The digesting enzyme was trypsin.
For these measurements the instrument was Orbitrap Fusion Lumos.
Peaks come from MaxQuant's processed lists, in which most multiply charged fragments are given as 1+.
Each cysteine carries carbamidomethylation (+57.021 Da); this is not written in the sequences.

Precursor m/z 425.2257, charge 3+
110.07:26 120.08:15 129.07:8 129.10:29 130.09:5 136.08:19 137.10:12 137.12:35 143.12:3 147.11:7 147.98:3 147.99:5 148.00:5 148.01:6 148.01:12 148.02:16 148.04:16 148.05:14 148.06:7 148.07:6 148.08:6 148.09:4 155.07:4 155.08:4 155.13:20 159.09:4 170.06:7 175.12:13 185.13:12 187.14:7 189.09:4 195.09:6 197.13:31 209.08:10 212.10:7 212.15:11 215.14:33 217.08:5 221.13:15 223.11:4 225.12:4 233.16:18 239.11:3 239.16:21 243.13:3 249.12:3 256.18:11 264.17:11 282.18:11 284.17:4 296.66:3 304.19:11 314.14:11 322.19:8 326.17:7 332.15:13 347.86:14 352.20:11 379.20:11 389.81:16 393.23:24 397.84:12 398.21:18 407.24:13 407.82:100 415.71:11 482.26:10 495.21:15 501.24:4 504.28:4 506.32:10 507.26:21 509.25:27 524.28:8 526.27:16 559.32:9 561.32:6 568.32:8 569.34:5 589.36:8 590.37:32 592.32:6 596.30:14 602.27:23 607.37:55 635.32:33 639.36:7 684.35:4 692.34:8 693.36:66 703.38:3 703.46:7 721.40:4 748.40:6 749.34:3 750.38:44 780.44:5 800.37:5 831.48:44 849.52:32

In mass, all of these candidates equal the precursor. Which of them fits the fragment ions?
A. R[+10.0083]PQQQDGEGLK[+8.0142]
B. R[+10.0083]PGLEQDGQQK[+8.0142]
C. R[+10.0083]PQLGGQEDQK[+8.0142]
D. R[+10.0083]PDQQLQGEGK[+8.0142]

Option D.

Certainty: 0.99
Fragment matches:
155.13 y1
212.15 y2
398.21 y4
526.27 y5
639.36 y6
264.17 b2
379.20 b3
507.26 b4
635.32 b5
748.40 b6
137.12 y1-H2O
509.25 y5-NH3